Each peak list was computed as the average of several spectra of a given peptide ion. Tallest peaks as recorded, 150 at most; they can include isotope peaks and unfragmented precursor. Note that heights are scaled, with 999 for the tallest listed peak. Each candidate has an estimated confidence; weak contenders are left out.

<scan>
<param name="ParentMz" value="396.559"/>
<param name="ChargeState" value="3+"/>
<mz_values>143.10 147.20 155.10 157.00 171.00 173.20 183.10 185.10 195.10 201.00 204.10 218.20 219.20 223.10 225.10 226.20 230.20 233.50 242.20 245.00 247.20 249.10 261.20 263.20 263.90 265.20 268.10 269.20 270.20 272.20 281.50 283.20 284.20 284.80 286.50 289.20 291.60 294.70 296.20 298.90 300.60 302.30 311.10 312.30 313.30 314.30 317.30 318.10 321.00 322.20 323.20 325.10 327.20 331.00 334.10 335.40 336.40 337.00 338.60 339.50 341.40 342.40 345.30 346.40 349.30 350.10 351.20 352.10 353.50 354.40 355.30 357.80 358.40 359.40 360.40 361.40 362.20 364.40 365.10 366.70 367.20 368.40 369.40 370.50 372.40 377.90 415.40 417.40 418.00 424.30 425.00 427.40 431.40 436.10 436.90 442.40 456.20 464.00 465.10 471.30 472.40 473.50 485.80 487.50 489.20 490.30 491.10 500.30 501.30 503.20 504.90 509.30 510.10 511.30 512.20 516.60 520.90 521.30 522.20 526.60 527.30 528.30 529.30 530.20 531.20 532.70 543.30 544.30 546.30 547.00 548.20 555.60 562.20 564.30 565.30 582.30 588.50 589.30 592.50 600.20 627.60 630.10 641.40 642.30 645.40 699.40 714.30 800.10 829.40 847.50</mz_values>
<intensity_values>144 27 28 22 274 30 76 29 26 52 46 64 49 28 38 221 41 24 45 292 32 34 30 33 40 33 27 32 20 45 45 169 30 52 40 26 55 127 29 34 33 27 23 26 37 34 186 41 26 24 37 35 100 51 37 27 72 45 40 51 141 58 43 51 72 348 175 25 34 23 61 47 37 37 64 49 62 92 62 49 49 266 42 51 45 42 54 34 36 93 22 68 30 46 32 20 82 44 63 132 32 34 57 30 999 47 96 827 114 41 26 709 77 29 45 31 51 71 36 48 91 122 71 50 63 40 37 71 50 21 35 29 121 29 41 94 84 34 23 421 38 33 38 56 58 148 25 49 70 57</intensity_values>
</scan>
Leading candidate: AVAVDSGVTAVAK
Conf.: almost certain
Could also be: none
PTMs: none | Monoisotopic mass: 1186.6558 Da | Matched intensity: 43% | Protein match: DNA-directed RNA polymerase subunit beta (rpoB, P0A8V2) | Position in protein: 707-719 | Residues whose order the peaks leave open: A1-V2, T9-A10, V11-K13
Annotated peaks:
143.10: a2
171.00: b2
242.20: b3
294.70: y6^2
317.30: y3
341.40: b8-H2O^2 or b4
350.10: b8^2
424.30: y9^2
456.20: b5
471.30: y5-H2O
472.40: y5-H2O iso1
489.20: y5
490.30: y5 iso1
500.30: y11-H2O^2
509.30: y11^2
543.30: b6
582.30: b7-H2O
588.50: y6
600.20: b7
645.40: y7
699.40: b8

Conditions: Sample from Escherichia coli. Frag. method: CID. Fragment masses are of low resolution, good to about 0.5 m/z.